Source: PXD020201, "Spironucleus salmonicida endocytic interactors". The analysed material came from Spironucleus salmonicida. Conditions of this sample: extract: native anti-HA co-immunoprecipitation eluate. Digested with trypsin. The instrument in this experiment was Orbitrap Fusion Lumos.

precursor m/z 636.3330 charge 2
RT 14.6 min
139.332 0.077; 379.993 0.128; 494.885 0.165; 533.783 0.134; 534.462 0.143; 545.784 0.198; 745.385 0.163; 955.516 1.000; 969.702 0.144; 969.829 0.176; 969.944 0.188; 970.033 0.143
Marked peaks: y6+ at 745.385 | y8+ +PL at 955.516 | y9-NH3++ at 533.783
Peptide candidates:
#1 STQPLTPDEKR - low, 60%